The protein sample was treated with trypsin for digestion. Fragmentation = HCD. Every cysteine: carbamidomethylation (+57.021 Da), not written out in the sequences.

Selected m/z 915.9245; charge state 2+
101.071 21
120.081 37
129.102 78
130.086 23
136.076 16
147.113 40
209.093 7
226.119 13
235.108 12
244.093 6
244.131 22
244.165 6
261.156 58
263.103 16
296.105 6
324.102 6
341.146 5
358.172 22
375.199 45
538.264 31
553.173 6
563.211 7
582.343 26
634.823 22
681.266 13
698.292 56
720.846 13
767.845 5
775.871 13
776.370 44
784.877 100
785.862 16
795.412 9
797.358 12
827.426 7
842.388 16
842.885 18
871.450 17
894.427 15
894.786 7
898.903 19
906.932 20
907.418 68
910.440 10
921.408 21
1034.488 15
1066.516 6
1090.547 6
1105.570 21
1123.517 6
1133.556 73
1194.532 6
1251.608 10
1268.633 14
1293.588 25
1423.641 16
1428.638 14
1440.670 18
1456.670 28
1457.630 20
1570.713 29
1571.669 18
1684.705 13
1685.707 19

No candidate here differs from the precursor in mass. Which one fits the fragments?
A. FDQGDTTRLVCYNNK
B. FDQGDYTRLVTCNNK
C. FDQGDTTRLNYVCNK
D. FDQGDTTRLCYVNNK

The answer is A, FDQGDTTRLVCYNNK. Matched b and y ion counts: 23 for A, 17 for B, 18 for C and 21 for D.

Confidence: secure
Matched peaks: y13²⁺ (784.877), y1-H2O (129.102), b10 (1133.556), prec-NH3²⁺ (907.418), y2 (261.156), y5 (698.292), y3 (375.199), y13-NH3²⁺ (776.370), y1 (147.113), imm F (120.081), y4 (538.264), b13 (1570.713), b12 (1456.670), b11 (1293.588), y1-NH3 (130.086), y10²⁺ (634.823), y2-NH3 (244.131), y3-NH3 (358.172), imm Q (101.071), b8 (921.408), a10 (1105.570), prec-H2O²⁺ (906.932), y12 (1440.670), b14²⁺ (842.885), imm Y (136.076), b2 (263.103), b13²⁺ (785.862), y14²⁺ (842.388), y12-NH3 (1423.641), b9 (1034.488), y10 (1268.633), y5-NH3 (681.266), y13-H2O²⁺ (775.871), y12²⁺ (720.846), y6 (797.358), a2 (235.108), y10-NH3 (1251.608), y7 (910.440), b5 (563.211), CY-CO internal (296.105), CY internal (324.102), DQ internal (244.093)